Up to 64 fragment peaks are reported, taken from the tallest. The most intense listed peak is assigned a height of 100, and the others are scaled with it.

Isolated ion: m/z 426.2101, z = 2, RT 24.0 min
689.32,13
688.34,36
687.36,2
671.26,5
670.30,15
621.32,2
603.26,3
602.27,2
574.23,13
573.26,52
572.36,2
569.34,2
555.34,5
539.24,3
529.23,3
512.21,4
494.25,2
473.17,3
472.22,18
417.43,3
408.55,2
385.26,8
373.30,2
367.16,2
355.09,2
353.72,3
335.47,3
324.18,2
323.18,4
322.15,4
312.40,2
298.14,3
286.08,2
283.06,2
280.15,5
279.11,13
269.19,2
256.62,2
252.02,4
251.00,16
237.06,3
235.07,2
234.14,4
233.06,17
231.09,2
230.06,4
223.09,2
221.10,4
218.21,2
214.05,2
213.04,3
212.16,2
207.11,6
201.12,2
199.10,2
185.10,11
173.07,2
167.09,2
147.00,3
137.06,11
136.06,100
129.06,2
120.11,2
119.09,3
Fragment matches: 185.10 is y1, 298.14 is y2, 385.26 is y3, 472.22 is y4, 573.26 is y5, 688.34 is y6, 279.11 is b2, 167.09 is y1-H2O, 555.34 is y5-H2O, 670.30 is y6-H2O, 251.00 is a2, 473.17 is y4 M+1, 574.23 is y5 M+1, 689.32 is y6 M+1
Interpretation: YDTSSLR[+10.0083] (very high)
Error: -0.4 ppm; Bond coverage: 6 of 6; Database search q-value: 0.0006; From protein: Acetyl-coenzyme A synthetase 2 (ACS2, P52910); Species: Saccharomyces cerevisiae; Order not fixed by the main ion series: none

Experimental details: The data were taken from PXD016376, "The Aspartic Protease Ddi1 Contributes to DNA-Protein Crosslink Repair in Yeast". Species sampled: Saccharomyces cerevisiae. Recorded for this sample: material: chromatin fraction. The proteins were cleaved with trypsin. Instrument: Orbitrap Fusion (fragmentation by HCD). MS2 resolution: low (0.5 m/z tolerance).